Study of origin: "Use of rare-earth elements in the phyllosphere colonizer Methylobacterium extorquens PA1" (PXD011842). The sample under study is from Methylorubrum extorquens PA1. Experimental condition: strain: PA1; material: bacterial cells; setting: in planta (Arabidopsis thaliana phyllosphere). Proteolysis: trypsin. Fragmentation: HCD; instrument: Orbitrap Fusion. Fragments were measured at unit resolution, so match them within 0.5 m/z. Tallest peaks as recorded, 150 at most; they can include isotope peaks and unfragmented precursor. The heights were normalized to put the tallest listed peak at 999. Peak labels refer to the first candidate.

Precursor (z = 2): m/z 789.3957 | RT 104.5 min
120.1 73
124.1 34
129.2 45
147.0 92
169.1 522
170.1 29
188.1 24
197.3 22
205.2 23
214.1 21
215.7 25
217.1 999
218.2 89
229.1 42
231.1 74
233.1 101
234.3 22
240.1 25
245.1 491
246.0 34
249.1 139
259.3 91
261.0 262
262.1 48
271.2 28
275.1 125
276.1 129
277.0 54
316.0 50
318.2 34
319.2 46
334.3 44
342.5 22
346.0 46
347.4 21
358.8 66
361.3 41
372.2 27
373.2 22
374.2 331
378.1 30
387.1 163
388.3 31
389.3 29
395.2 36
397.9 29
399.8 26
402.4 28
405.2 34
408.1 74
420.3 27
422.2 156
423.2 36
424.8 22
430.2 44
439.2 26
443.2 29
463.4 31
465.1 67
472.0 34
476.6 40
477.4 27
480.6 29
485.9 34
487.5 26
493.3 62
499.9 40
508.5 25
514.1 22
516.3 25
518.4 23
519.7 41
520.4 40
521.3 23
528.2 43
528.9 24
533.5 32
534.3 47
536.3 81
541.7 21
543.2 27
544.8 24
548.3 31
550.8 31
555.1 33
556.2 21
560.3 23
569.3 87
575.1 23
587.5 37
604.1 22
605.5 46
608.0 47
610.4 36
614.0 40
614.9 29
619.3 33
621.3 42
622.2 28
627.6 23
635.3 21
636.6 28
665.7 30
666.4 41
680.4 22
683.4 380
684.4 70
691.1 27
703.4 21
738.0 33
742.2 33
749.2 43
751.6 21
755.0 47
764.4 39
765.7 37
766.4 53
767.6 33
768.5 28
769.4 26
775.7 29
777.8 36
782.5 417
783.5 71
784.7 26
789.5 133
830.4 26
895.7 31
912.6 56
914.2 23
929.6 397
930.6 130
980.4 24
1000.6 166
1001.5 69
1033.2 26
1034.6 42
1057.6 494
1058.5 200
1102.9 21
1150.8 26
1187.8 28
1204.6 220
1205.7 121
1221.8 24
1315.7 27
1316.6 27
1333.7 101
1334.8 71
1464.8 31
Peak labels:
- imm F, 120.1
- y(1), 147.0
- a(2), 217.1
- b(2), 245.1
- y(3), 275.1
- b(3), 374.2
- y(4), 422.2
- y(4) M+1, 423.2
- a(4), 493.3
- b(5)-H2O, 560.3
- y(5), 569.3
- y(6)-NH3, 666.4
- y(6), 683.4
- y(6) M+1, 684.4
- y(7), 782.5
- y(7) M+1, 783.5
- y(8), 929.6
- y(8) M+1, 930.6
- y(9), 1000.6
- y(9) M+1, 1001.5
- y(10), 1057.6
- y(10) M+1, 1058.5
- y(11), 1204.6
- y(11) M+1, 1205.7
- y(12)-H2O, 1315.7
- y(12), 1333.7
- y(12) M+1, 1334.8
- y(13), 1464.8
Peptide: IMEFGAFVNFFGAK
Estimated probability: 0.99
Calculated monoisotopic mass: 1576.7748 Da
Share of listed intensity explained: 50%
Protein's organism: Methylorubrum extorquens
Neutral mass: 1576.777 Da